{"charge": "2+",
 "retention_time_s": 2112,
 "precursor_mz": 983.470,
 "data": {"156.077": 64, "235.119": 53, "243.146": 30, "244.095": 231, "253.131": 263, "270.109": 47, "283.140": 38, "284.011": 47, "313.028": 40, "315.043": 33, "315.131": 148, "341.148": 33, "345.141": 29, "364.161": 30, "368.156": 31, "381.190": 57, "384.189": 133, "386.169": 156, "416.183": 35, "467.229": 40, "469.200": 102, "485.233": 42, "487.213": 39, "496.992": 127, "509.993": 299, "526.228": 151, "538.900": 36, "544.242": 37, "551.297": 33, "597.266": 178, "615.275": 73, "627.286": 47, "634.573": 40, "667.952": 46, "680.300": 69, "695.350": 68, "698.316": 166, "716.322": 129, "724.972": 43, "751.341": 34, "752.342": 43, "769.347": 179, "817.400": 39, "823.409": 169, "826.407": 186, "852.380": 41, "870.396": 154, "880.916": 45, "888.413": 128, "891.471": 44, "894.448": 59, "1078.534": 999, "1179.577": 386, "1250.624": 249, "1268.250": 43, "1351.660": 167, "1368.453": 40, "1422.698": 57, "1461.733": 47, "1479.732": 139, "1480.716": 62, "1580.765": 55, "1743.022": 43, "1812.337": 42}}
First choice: DGAAATGATATPSAGASGGLQPH
Confidence: 0.99
Modified residues: none; Elemental formula: C80H128N26O32; Intensity explained: 77%; Backbone bonds with an ion: 16 of 22; Species: Homo sapiens; Residues the ladder does not order: D1-A3, P12-S13, G15-A16, S17-G18, G19-L20
Peak annotations: 1078.53 y12; 1179.58 y13; 253.13 y2; 1250.62 y14; 244.10 b3; 826.41 y19 2+; 769.35 b10-H2O; 597.27 b8-H2O; 823.41 y9; 1351.66 y15; 698.32 b9-H2O; 386.17 b5; 870.40 b11-H2O; 526.23 b7-H2O; 315.13 b4; 1479.73 y17; 384.19 int(PSAGA); 716.32 b9; 888.41 b11; 469.20 b6-H2O; 615.28 b8; 695.35 y7; 156.08 y1; 894.45 y10; 381.19 y3; 1422.70 y16; 1580.77 y18; 235.12 y2-H2O; 1461.73 y17-H2O; 487.21 b6; 817.40 y19-H2O 2+; 544.24 b7; 551.30 y5; 368.16 b5-H2O; 364.16 y3-NH3

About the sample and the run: Sample from Homo sapiens. Fragmentation technique: HCD.